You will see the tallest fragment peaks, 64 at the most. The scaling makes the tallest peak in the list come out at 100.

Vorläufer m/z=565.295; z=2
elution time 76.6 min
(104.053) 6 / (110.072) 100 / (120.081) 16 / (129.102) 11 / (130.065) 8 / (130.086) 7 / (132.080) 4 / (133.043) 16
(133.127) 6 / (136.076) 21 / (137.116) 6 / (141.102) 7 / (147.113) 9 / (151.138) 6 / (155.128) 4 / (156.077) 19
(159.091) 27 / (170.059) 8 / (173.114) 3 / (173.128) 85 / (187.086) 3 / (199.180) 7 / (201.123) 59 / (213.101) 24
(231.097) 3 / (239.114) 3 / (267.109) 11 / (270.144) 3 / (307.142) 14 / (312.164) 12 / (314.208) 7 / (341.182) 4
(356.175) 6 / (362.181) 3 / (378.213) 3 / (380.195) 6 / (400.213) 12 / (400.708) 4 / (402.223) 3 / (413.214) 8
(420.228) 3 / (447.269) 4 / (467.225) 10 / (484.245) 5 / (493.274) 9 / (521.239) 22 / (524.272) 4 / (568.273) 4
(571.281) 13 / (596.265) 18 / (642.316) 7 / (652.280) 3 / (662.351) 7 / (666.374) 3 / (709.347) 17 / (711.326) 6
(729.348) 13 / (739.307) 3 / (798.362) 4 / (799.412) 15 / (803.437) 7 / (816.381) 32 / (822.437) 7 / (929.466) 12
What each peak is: [(110.072, "imm(H)"), (156.077, "y(1)"), (173.128, "a(2)"), (201.123, "b(2)"), (213.101, "y(2)"), (312.164, "y(3)"), (314.208, "b(3)"), (356.175, "y(8)-H2O++"), (413.214, "y(4)"), (484.245, "y(5)"), (571.281, "y(6)"), (642.316, "y(7)"), (729.348, "y(8)"), (798.362, "y(9)-H2O"), (816.381, "y(9)"), (929.466, "y(10)")]
Peptide call: SLLSSASATVGH
How sure: very strong
Formula: C47H80N14O18
Calculated monoisotopic mass: 1128.5775 Da
Share of listed intensity explained: 51%
Bond coverage: 10 of 11
From protein: Protein NOXP20 (FAM114A1, Q8IWE2)
Protein positions: 136-147
Taxon: Homo sapiens
Order not fixed by the main ion series: S1-L2

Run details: Sampled organism(s): Homo sapiens. Sample details: material: cultured cells; method: SILAC triplex (light, medium, heavy), Q Exactive HCD DDA; mixed cell types: embryonic stem cells, embryonic stem cell-derived MSC, bone marrow-derived MSC; extract: cytosolic protein fraction; fraction: 8. How were the ions fragmented? By HCD.